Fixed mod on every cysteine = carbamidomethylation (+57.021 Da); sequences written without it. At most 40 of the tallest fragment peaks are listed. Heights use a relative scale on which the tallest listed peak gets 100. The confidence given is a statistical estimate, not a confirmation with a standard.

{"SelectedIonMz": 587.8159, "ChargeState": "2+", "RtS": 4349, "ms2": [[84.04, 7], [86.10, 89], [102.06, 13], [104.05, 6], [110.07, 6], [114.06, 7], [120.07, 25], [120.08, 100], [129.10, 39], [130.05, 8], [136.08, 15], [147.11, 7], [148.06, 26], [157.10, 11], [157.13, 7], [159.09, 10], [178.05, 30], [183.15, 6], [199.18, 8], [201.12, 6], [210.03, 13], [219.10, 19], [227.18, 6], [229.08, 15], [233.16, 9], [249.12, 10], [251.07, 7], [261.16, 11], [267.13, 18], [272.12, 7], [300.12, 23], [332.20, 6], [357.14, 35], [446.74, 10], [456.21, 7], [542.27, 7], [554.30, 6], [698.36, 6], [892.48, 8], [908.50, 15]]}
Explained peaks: 120.07 is y1 +T; 267.13 is y2 +F; 157.10 is b2 +GV; 698.36 is b7; 908.50 is b9 +PL; 102.06 is y1-H2O; 249.12 is y2-H2O; 129.10 is a2; 233.16 is FI-CO internal; 261.16 is FI internal; 86.10 is imm(L/I); 110.07 is imm(H); 120.08 is imm(F)
ID: GVGFIHSPLFT (fair, 65%)
Precursor neutral mass: 1173.617 Da

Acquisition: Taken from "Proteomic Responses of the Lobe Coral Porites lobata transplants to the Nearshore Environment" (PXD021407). Derived from Porites lobata. Recorded for this sample: material: coral fragment; extract: host S9 post-mitochondrial protein fraction, tryptic digest. Proteins were proteolysed with trypsin. Mass spectrometer Q Exactive, fragmentation HCD.